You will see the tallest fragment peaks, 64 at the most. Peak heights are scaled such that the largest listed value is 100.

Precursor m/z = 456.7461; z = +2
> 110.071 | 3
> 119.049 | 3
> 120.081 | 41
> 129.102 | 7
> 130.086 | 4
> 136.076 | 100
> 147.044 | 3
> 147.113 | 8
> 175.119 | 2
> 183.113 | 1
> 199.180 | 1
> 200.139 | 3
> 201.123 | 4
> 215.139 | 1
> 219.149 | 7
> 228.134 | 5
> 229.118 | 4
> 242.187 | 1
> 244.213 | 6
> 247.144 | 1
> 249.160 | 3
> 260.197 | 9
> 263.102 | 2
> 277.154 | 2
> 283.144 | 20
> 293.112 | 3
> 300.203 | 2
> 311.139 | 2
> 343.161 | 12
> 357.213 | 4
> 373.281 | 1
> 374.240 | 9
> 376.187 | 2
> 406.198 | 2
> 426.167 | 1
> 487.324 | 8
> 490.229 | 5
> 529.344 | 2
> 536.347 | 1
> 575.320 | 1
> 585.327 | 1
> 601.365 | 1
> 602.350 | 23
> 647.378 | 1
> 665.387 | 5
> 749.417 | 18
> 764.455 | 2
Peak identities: 120.081 (imm(F)); 129.102 (y1-H2O); 130.086 (y1-NH3); 136.076 (imm(Y)); 147.113 (y1); 200.139 (internal IN-CO); 201.123 (internal DI-CO); 228.134 (internal IN); 229.118 (internal DI); 242.187 (y2-H2O); 260.197 (y2); 263.102 (internal FD); 283.144 (a2); 311.139 (b2); 343.161 (internal DIN); 357.213 (y3-NH3); 374.240 (y3); 426.167 (b3); 487.324 (y4); 490.229 (internal FDIN); 585.327 (y5-NH3); 602.350 (y5); 749.417 (y6)
Candidate: YFDINLK (prob. 99%)
Chemical formula: C44H65N9O12
Error: +2.6 ppm
Bond coverage: 6 of 6
Protein: Uncharacterized protein (EHI_020350, C4M7U7)
Protein's organism: Entamoeba histolytica
Measured neutral mass: 911.478 Da
Order not shown by the fragments: none
Likely co-fragmented peptide: FVEYLLK/2 at m/z 456.27, with 247.144 (b2); 373.281 (y3); 376.187 (b3); 536.347 (y4); 665.387 (y5); 764.455 (y6)

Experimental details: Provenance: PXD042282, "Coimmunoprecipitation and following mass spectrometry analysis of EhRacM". The sample originates from Entamoeba histolytica HM-1:IMSS. Sample details: strain: HM-1:IMSS; material: trophozoites; genotype: HA-EhRacM overexpression; treatment: DSP crosslinking; medium: BIS medium; extract: anti-HA co-immunoprecipitation eluate. The protease here was trypsin. Data acquired on Orbitrap Fusion Lumos.